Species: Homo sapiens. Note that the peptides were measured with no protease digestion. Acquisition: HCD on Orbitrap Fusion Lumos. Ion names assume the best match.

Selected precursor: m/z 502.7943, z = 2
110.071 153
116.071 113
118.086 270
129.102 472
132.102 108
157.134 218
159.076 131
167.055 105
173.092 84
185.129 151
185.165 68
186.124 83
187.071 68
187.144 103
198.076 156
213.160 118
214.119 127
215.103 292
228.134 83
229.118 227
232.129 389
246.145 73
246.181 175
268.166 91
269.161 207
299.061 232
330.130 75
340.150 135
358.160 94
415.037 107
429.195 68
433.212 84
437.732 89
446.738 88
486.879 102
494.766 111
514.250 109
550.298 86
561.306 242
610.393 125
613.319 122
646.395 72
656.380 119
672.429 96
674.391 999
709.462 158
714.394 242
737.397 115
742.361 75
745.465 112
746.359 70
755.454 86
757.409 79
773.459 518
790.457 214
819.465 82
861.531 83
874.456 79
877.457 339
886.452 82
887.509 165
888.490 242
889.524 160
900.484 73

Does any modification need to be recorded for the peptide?
Yes. What should be reported: oxidation on M3.

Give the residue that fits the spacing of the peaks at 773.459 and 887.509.
gap=114.050; residue=asparagine (N); residue mass=114.043

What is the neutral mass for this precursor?
Multiplying (m/z − 1.00728) by 2 gives a neutral mass of 1003.574 Da.

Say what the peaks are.
y1+ at 118.086 | y2-H2O+ at 214.119 | y2-NH3+ at 215.103 | y2+ at 232.129 | LM[Oxidation]TA internal at 433.212 | b5+ at 561.306 | b6-CH4SO+ at 610.393 | a6+ at 646.395 | b6-H2O+ at 656.380 | b6+ at 674.391 | b7-CH4SO+ at 709.462 | a7+ at 745.465 | b7-H2O+ at 755.454 | b7+ at 773.459 | b8+ at 887.509

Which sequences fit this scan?
  KLM[Oxidation]TALVNV, 0.99
Looks chimeric with: KYGLFQHI (2+, m/z 503.28): y1+ at 132.102 | y2+ at 269.161 | y6+ at 714.394 | b6+ at 737.397 | b7+ at 874.456 | y7+ at 877.457